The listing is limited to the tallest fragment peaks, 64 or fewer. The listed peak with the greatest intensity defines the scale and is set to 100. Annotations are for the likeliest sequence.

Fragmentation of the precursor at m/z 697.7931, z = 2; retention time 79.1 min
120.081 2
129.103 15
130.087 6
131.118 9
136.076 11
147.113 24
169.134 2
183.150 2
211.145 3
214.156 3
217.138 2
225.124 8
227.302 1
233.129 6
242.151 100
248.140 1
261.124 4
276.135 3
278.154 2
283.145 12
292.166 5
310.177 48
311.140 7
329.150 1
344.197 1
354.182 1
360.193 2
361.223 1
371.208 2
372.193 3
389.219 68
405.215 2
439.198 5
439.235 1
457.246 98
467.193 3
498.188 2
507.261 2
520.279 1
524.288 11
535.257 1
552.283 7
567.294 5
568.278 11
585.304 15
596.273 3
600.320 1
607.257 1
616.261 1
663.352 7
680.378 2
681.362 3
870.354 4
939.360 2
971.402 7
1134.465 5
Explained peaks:
mz,ion
147.113,y1 +K
278.154,y2 +M
498.188,y4 +C[Methylthio]A
870.354,y8
971.402,y9 +T
1134.465,y10 +Y
616.261,y11²⁺ +P
261.124,b2 +YP
129.103,y1-H2O
130.087,y1-NH3
607.257,y11-H2O²⁺
233.129,a2
136.076,Y immonium
Possible identities:
1. YPYTGSLDC[Methylthio]AMK	probable, 90%
Calculated mass: 1393.5716 Da | Explained intensity: 16% | Precursor neutral mass: 1393.572 Da | Residues the ladder does not order: G5-D8, C9-A10

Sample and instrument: Sample source (organism): Arabidopsis thaliana. For digestion, trypsin was used. The instrument in this experiment was Orbitrap Exploris 480; ions were fragmented by HCD.